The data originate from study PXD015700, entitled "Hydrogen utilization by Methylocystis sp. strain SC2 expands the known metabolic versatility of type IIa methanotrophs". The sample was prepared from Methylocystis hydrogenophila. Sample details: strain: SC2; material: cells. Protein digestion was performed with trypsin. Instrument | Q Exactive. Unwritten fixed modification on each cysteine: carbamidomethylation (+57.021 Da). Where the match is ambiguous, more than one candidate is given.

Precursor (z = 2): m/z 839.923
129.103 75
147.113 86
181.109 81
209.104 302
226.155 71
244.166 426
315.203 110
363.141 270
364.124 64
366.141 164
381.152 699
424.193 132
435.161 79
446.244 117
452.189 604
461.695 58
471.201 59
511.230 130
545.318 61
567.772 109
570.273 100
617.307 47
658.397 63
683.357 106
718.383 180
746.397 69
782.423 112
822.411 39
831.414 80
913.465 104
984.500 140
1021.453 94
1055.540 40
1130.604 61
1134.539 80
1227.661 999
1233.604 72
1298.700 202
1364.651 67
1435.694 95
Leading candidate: NEHAPGNMAVLVNALE 90%
Elemental formula: C71H115N21O24S | Theoretical neutral mass: 1677.8145 Da | Intensity explained: 46% | Cleavages seen: 6 of 15 | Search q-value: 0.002 | From protein: Crotonyl-CoA reductase (ccr_1, A0A9W6LPN9) | Observed mass: 1677.831 Da | Peptide ends: one end was not made by the enzyme
Annotation: 381.152 -> b3, 452.189 -> b4, 461.695 -> b9++, 1021.453 -> b10, 511.230 -> b10++, 1134.539 -> b11, 567.772 -> b11++, 1233.604 -> b12, 617.307 -> b12++, 363.141 -> b3-H2O, 364.124 -> b3-NH3, 435.161 -> b4-NH3, 424.193 -> a4, 181.109 -> internal HA-CO, 209.104 -> internal HA, 471.201 -> internal PGNMA, 570.273 -> internal PGNMAV